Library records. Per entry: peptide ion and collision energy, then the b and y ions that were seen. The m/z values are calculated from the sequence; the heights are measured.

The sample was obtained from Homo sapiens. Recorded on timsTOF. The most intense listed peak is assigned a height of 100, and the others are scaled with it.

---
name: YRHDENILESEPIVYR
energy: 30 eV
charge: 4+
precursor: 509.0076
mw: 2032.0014
mz_values: [338.182, 351.154, 408.175, 437.251, 464.717, 521.259, 550.335, 572.258, 647.388, 701.300, 731.383, 742.344, 815.343, 928.427]
intensity_values: [27, 77, 97, 40, 19, 100, 78, 47, 41, 48, 45, 8, 64, 52]
label: ["y2", "b5++", "b6++", "y3", "b7++", "b8++", "y4", "b4", "y5", "b5", "y12++", "b12++", "b6", "b7"]

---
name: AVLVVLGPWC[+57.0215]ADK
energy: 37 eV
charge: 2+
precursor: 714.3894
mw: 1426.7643
mz_values: [262.140, 284.197, 383.265, 482.334, 493.208, 595.418, 679.287, 776.340, 833.361, 946.445, 1045.514, 1144.582]
intensity_values: [32, 80, 62, 29, 39, 43, 35, 59, 74, 100, 32, 39]
label: ["y2", "b3", "b4", "b5", "y4", "b6", "y5", "y6", "y7", "y8", "y9", "y10"]

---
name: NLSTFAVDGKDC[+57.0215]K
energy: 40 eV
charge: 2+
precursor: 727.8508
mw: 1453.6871
mz_values: [228.134, 307.143, 315.166, 422.170, 550.265, 607.287, 634.320, 722.314, 821.382, 892.419, 1033.531, 1039.488, 1140.535, 1148.558, 1227.567, 1340.651]
intensity_values: [41, 42, 37, 31, 37, 100, 31, 62, 45, 65, 29, 59, 16, 35, 38, 32]
label: ["b2", "y2", "b3", "y3", "y4", "y5", "b6", "y6", "y7", "y8", "b10", "y9", "y10", "b11", "y11", "y12"]

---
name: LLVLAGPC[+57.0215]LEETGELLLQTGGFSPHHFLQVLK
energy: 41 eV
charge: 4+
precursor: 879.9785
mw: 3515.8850
mz_values: [326.244, 359.265, 439.328, 487.324, 510.365, 733.899, 784.423, 848.452, 884.535, 904.994, 937.554, 961.536, 1018.078, 1066.597, 1111.110, 1347.219]
intensity_values: [64, 74, 96, 45, 39, 89, 100, 66, 51, 49, 48, 56, 76, 30, 45, 47]
label: ["b3", "y3", "b4", "y4", "b5", "y13++", "y14++", "y15++", "y7", "y16++", "b9", "y17++", "y18++", "b10", "y20++", "y24++"]

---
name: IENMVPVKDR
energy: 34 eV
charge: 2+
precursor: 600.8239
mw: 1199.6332
mz_values: [357.177, 488.217, 614.362, 713.430, 844.471, 958.514]
intensity_values: [59, 39, 100, 26, 24, 33]
label: ["b3", "b4", "y5", "y6", "y7", "y8"]

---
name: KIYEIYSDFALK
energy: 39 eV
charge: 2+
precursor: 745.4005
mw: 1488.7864
mz_values: [242.186, 331.234, 405.250, 478.302, 534.292, 593.329, 647.376, 680.361, 810.440, 843.425, 956.509, 1012.499, 1085.551, 1159.567, 1230.604, 1248.615, 1343.688]
intensity_values: [100, 48, 73, 92, 29, 75, 64, 59, 53, 36, 28, 52, 65, 44, 29, 47, 47]
label: ["b2", "y3", "b3", "y4", "b4", "y5", "b5", "y6", "b6", "y7", "y8", "b8", "y9", "b9", "b10", "y10", "b11"]